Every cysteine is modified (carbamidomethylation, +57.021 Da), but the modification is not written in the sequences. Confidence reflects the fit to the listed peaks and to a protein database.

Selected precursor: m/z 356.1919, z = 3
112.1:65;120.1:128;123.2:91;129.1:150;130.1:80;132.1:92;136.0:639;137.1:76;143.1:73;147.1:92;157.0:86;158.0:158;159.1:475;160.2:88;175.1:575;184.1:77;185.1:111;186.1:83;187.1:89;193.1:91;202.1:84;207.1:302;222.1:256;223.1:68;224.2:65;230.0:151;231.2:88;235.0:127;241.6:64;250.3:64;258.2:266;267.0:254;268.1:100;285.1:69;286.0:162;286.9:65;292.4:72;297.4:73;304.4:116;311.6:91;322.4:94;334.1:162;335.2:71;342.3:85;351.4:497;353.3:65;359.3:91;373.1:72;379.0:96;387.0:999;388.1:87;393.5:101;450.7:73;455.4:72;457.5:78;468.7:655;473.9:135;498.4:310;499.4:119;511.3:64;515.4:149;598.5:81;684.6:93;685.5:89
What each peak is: y1 at 175.1, y4 at 515.4, y5^2 at 351.4, y6^2 at 387.0, y7^2 at 468.7, y1-NH3 at 158.0, a2 at 267.0, y4^2 or y6^3 at 258.2, Y immonium at 136.0, W immonium at 159.1
Proposed peptide: MYAWAIRR, 99%
Formula: C49H75N15O10S; Monoisotopic mass: 1065.5542 Da; Precursor mass error: -0.3 ppm; Share of listed intensity explained: 46%; Backbone bonds with an ion: 5 of 7; Protein match: Alcohol dehydrogenase (adhA, Q49134); Species: Methylorubrum extorquens; Precursor neutral mass: 1065.554 Da; Order taken from the database: A5-R7

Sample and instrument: Biological source: Methylorubrum extorquens PA1. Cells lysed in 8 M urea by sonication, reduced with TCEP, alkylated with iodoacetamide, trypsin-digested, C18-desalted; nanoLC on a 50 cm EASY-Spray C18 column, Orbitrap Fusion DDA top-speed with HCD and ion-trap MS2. The sample: strain: PA1; material: bacterial cells. The digest was prepared with trypsin. Precursors were fragmented using HCD; instrument: Orbitrap Fusion. Expect fragment mass errors of up to 0.5 m/z.